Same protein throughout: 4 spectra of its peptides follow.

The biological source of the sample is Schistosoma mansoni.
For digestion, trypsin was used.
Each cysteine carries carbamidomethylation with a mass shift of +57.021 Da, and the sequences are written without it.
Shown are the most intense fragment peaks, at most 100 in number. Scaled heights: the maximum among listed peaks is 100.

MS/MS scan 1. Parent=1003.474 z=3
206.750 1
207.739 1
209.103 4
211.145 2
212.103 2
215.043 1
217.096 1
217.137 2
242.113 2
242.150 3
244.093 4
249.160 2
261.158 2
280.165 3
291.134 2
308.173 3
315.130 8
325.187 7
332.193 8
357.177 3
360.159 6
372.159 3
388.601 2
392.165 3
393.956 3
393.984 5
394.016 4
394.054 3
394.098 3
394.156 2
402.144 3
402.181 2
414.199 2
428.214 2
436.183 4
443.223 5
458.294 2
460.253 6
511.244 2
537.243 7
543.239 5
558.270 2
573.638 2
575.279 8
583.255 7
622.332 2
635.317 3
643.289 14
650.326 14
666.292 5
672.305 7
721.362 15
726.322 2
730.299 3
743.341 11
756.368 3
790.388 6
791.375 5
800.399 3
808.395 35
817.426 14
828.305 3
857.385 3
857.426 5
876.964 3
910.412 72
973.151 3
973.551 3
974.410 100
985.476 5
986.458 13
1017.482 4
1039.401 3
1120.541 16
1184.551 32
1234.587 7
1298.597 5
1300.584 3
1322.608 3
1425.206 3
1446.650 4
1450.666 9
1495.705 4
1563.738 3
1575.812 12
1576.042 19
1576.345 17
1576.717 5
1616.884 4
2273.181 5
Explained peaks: y3 +CEK at 436.183, y4 +F at 583.255, y5 +M[Oxidation] at 730.299, y7 +PF at 974.410, y9 +PI at 1184.551, y10 +N at 1298.597, b2 +AH at 209.103, b3 +V at 308.173, b5 +ND at 537.243, b6 +L at 650.326, b7 +A at 721.362, b8 +S at 808.395, b13 at 1322.608, b14 +Q at 1450.666, b15 +L at 1563.738, y5-64 at 666.292, y7-64 at 910.412, y10-64 at 1234.587, b8-18 at 790.388, b8-17 at 791.375, a6 at 622.332, internal SPG at 242.113, internal NPI at 325.187, internal PFM[Oxidation] at 392.165, internal PGSC at 402.144, internal CLQ at 402.181, internal NDLA at 414.199, internal PGSCLQ at 643.289, internal PFM[Oxidation]FCE at 828.305
Proposed sequence: AHVNDLASPGSCLQLFNPIPFM[Oxidation]FCEK (99%)

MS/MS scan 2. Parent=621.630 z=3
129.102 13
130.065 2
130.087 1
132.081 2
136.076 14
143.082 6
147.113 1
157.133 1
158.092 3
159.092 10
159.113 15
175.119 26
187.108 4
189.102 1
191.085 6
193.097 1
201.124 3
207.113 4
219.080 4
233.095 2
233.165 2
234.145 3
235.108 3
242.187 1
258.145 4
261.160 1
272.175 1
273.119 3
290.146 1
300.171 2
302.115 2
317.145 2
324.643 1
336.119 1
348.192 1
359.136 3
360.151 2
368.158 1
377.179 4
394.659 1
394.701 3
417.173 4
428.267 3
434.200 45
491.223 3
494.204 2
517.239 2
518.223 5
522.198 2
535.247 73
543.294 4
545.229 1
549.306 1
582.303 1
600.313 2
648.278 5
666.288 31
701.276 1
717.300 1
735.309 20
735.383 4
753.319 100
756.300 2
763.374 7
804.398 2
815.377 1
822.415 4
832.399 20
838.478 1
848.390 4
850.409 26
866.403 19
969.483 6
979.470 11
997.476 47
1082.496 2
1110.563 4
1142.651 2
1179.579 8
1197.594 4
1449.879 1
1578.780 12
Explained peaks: y1 +R at 175.119, y2 +D at 290.146, y3 +S at 377.179, y4 +G at 434.200, y5 +T at 535.247, y6 +M at 666.288, y7 +S at 753.319, y8 +L at 866.403, b2 +KL at 242.187, b3 +W at 428.267, b4 +D at 543.294, b5 +G at 600.313, b6 +Y at 763.374, b7 +S at 850.409, b8 +F at 997.476, b9 +L at 1110.563, b10 +S at 1197.594, y1-17 at 158.092, y2-17 at 273.119, y3-17 at 360.151, y4-17 at 417.173, y5-18 at 517.239, y5-17 at 518.223, y6-18 at 648.278, y6-18^2+ at 324.643, y7-18 at 735.309, y7-18^2+ at 368.158, y8-18 at 848.390, y10-18 at 1082.496, b5-18 at 582.303, b7-18 at 832.399, b8-18 at 979.470, b10-18 at 1179.579, a6 at 735.383, a7 at 822.415, a8 at 969.483, internal SM-28 at 191.085, internal LS at 201.124, internal SF-28 at 207.113, internal SM at 219.080, internal MT at 233.095, internal FL-28 at 233.165, internal SF at 235.108, internal FL at 261.160, internal LW-28 at 272.175, internal LW at 300.171, internal WD at 302.115, internal DGY at 336.119, internal SFL at 348.192, internal WDG at 359.136, internal WDGY at 522.198, immonium Y at 136.076, immonium W at 159.092
Proposed sequence: KLWDGYSFLSMTGSDR (99%)

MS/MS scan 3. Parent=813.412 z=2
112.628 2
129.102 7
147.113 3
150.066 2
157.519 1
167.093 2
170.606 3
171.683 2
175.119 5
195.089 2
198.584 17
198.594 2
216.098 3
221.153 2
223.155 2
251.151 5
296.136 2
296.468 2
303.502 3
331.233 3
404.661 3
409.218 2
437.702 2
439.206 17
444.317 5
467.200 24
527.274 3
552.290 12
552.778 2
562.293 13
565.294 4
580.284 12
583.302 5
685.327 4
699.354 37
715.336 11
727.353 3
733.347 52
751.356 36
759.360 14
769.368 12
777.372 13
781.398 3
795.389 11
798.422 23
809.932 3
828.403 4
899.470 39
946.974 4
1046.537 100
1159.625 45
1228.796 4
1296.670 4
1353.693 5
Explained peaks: y1 +R at 175.119, y5 at 562.293, y6 +H at 699.354, y7 +V at 798.422, y8 +T at 899.470, y9 +F at 1046.537, y10 +L at 1159.625, y11 +H at 1296.670, y12 +G at 1353.693, b5 at 467.200, b6 +L at 580.284, b7 +F at 727.353, b8 +T at 828.403, y7-17 at 781.398, a5 at 439.206, a6 at 552.290, internal GH-28 at 167.093, internal GH at 195.089, internal NT at 216.098, internal HL-28 at 223.155, internal HL at 251.151, internal TGH at 296.136, internal TGHL at 409.218
Proposed sequence: GNTGHLFTVHSQTAR (99%)

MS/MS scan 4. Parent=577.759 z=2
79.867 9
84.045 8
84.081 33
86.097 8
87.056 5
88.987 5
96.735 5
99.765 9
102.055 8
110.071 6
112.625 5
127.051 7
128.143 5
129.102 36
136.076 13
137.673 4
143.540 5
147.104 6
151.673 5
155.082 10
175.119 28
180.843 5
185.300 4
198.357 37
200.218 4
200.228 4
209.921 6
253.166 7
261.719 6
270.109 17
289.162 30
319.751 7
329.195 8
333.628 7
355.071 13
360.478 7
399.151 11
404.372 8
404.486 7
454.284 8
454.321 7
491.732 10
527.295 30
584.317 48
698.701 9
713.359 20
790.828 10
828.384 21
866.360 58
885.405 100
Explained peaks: y1 +R at 175.119, y3 +GP at 329.195, y5 +PT at 527.295, y6 +G at 584.317, y7 +E at 713.359, y8 +D at 828.384, y9 +G at 885.405, y10^2+ +P at 491.732, b3 +GDP at 270.109, internal PGDE at 399.151, immonium E-18 at 84.045, immonium E at 102.055
Proposed sequence: GDPGDEGPTGPR (99%)

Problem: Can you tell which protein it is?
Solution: Putative collagen alpha-1(V) chain (G4V8A8).